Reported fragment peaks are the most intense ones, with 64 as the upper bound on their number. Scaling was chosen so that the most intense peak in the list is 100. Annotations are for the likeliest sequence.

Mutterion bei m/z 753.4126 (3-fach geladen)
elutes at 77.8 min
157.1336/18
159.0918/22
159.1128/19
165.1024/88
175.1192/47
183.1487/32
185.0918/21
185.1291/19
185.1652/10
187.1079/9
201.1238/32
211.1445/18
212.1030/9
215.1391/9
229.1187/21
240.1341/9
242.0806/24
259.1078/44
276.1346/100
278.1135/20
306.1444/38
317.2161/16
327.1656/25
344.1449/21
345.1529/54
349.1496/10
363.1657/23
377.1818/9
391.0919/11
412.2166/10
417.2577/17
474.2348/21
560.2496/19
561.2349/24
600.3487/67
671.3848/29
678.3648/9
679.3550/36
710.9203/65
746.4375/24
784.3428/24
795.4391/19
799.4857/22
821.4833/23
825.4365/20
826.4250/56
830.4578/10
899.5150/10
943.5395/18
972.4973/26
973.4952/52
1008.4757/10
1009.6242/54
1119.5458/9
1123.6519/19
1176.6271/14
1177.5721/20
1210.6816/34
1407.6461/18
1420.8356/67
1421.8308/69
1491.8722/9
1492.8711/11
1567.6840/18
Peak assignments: 317.2161: y3 +GIK | 159.1128: y3^2 | 600.3487: y5 +PW | 671.3848: y6 +A | 799.4857: y7 +K | 1009.6242: y9 +PI | 1123.6519: y10 +N | 1210.6816: y11 +S | 1420.8356: y13 +PI | 710.9203: y13^2 | 1491.8722: y14 +A | 746.4375: y14^2 | 276.1346: b2 +FQ | 363.1657: b3 +S | 259.1078: b2-17 | 345.1529: b3-18 | 306.1444: internal SAF | 377.1818: internal SAFA | 412.2166: internal PISN | 159.0918: immonium W | 1421.8308: y13 M+1 | 1492.8711: y14 M+1
Call: FQSVSAFAPISNPIKAPWGIK, confident
Modified residues: none | Calculated mass: 2257.2259 Da | Mass error: -4.4 ppm | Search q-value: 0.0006 | Neutral mass: 2257.216 Da

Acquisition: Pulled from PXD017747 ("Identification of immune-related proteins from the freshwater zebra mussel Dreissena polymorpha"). Species sampled: Dreissena polymorpha. Proteins were cut into peptides with trypsin. MS/MS acquired on Q Exactive HF.